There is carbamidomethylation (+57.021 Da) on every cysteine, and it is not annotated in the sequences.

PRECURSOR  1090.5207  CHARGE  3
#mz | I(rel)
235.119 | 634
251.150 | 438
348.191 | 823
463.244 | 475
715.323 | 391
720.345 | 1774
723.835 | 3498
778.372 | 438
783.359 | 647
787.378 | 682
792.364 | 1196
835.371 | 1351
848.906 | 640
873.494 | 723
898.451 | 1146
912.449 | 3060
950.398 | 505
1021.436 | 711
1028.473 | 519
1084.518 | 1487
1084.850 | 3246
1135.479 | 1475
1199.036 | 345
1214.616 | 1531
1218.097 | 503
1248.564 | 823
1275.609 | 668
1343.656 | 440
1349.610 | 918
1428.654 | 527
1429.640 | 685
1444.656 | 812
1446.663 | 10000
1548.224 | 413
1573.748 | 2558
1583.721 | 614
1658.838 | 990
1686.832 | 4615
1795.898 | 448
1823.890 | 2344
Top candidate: ALYLQQRPEDETELHPTLNADDQECKR
Match confidence: firm
PTMs: only the fixed ones
Elemental formula: C137H217N41O50S
Precursor error: -0.5 ppm
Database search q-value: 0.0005
Protein: Serine-protein kinase ATM (ATM, Q13315)
Protein positions: 2967-2993
Neutral mass: 3268.540 Da
Peak labels: 235.12 is internal HP | 251.15 is internal LH | 348.19 is b3 | 463.24 is y3 | 715.32 is y12-17^2 | 720.35 is y5 | 723.84 is y12^2 | 778.37 is b13-18^2 | 783.36 is y13-18^2 | 787.38 is b13^2 | 792.36 is y13^2 | 835.37 is y6 | 848.91 is y14^2 | 873.49 is b7 | 912.45 is b15^2 | 950.40 is y7 | 1021.44 is y8 | 1028.47 is y17^2 | 1084.52 is prec-18^3 | 1084.85 is prec-17^3 | 1135.48 is y9 | 1199.04 is y20^2 | 1214.62 is b10 | 1218.10 is b21^2 | 1248.56 is y10 | 1275.61 is b22^2 | 1343.66 is b11 | 1349.61 is y11 | 1428.65 is y12-18 | 1429.64 is y12-17 | 1446.66 is y12 | 1548.22 is b26^2 | 1573.75 is b13 | 1583.72 is y13 | 1658.84 is a14 | 1686.83 is b14 | 1795.90 is a15 | 1823.89 is b15

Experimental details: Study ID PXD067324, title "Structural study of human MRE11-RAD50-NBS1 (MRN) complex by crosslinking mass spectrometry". Sample: Homo sapiens. The sample: material: purified recombinant MRN complex with ATM and DNA; strain: Expi293F (expression host); treatment: BS3 crosslinking with 80 bp dsDNA, ATP and ATM; extract: in-gel trypsin digest. The digest was prepared with trypsin. The experiment used Orbitrap Exploris 480 as its mass spectrometer. Fragment peaks have been charge-reduced to 1+ wherever their charge could be determined.